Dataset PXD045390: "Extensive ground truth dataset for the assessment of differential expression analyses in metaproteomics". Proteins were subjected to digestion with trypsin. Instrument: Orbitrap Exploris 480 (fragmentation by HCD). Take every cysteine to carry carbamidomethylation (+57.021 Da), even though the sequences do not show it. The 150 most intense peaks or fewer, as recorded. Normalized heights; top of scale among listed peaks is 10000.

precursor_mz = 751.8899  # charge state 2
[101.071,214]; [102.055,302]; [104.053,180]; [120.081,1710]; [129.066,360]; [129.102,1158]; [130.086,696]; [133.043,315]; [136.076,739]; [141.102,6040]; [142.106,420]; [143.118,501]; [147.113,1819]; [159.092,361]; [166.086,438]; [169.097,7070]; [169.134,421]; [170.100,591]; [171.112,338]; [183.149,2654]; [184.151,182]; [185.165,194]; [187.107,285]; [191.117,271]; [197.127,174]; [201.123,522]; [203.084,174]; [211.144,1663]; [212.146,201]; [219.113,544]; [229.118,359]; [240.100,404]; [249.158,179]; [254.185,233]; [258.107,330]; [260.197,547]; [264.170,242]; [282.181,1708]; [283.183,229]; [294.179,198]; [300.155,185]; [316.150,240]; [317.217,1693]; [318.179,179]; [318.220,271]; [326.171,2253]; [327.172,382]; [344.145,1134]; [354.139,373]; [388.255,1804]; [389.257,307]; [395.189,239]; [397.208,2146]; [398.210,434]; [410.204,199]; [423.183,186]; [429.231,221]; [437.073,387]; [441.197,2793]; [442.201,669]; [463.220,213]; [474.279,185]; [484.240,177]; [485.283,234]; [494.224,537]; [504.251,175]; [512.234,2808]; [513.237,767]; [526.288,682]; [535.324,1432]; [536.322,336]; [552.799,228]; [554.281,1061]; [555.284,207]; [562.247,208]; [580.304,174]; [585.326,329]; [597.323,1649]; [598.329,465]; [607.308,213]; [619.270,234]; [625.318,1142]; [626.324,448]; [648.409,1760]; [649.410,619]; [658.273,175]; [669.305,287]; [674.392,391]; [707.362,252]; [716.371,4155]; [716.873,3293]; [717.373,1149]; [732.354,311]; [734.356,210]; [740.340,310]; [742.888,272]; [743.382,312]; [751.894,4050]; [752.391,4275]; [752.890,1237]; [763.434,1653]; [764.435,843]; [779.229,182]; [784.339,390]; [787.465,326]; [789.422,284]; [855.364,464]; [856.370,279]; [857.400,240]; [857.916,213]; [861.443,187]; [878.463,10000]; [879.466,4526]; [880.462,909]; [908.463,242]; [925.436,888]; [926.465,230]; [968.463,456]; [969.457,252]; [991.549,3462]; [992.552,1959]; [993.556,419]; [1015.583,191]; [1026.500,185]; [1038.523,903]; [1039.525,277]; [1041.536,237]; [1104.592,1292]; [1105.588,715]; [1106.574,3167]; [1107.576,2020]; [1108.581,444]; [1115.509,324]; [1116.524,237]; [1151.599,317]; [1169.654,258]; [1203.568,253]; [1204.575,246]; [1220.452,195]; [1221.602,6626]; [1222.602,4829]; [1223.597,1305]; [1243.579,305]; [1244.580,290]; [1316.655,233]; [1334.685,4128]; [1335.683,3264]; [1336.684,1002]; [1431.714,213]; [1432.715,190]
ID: APLDDIN[Deamidated]DIFAGLK
Probability: 99%
Theoretical neutral mass: 1501.7664 Da | Precursor error: -0.8 ppm | Matched intensity: 87% | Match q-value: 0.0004 | Protein: alcohol dehydrogenase (adhA, Q1M8J4) | Location: 317-330 | Taxon: Rhizobium johnstonii | Measured neutral mass: 1501.765 Da | Order not shown by the fragments: none
Fragment assignments: int AG-CO 101.07, Imm-F 120.08, int AG 129.07, y1-H2O 129.10, y1-NH3 130.09, a2 141.10, a2+i 142.11, int GL-CO 143.12, y1 147.11, b2 169.10, b2+i 170.10, int GL 171.11, int PL-CO 183.15, int PL-CO+i 184.15, int FA-CO 191.12, int LD-CO 201.12, int PL 211.14, int PL+i 212.15, int FA 219.11, int LD 229.12, a3 254.19, y2 260.20, b3-H2O 264.17, b3 282.18, b3+i 283.18, y3 317.22, y3+i 318.22, int PLD 326.17, int PLD+i 327.17, int LDD 344.15, y4 388.26, y4+i 389.26, b4 397.21, b4+i 398.21, int PLDD 441.20, int PLDD+i 442.20, a5 484.24, b5-H2O 494.22, b5 512.23, b5+i 513.24, y5 535.32, y5+i 536.32, int PLDDI 554.28, int PLDDI+i 555.28, a6 597.32, a6+i 598.33, b6-H2O 607.31, b6 625.32, b6+i 626.32, y6 648.41, y6+i 649.41, int PLDDIN[Deamidated] 669.31, y13-H2O^2 707.36, y13^2 716.37, y13^2+i 716.87, y13^2+2i 717.37, b7 740.34, prec-H2O^2 742.89, prec-NH3^2 743.38, prec^2 751.89, prec^2+i 752.39, prec^2+2i 752.89, y7 763.43, y7+i 764.44, b8 855.36, b8+i 856.37, y8-NH3 861.44, y8 878.46, y8+i 879.47, y8+2i 880.46, b9 968.46, y9 991.55, y9+i 992.55, y9+2i 993.56, y10 1106.57, y10+i 1107.58, y10+2i 1108.58, y11 1221.60, y11+i 1222.60, y11+2i 1223.60, b12 1243.58, b12+i 1244.58, y12 1334.69, y12+i 1335.68, y12+2i 1336.68